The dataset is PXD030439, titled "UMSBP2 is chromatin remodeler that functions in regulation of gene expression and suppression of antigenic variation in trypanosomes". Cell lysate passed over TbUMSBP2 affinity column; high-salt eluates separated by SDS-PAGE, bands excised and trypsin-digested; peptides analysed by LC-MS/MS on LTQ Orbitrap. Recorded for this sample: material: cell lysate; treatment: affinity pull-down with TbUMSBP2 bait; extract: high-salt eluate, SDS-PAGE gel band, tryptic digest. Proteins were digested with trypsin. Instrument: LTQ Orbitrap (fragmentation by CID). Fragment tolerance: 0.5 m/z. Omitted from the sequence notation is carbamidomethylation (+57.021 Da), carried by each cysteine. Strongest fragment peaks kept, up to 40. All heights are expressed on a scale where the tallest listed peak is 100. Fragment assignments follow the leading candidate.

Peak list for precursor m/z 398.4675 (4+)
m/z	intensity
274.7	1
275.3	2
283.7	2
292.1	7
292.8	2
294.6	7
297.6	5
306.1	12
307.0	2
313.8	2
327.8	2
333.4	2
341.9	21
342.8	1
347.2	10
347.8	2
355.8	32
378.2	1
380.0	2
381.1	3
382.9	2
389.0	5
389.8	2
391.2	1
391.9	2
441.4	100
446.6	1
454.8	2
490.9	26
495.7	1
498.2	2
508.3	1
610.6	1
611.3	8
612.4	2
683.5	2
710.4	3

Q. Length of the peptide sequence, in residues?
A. Residues: 15.

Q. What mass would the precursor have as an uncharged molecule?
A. The m/z less the proton mass (1.00728), all multiplied by 4, is 1589.841 Da.

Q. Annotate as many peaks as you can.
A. {"y6^2": 313.8, "y9^2": 441.4, "y10^2": 490.9, "b4": 498.2, "b5": 611.3, "b5^2": 306.1, "b6": 710.4, "b6^2": 355.8, "b5+i": 612.4}

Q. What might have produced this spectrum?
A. {"VHM[Oxidation]NLVVVGHVDAGK": "very high"}

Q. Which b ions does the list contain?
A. b4, b5 and b6.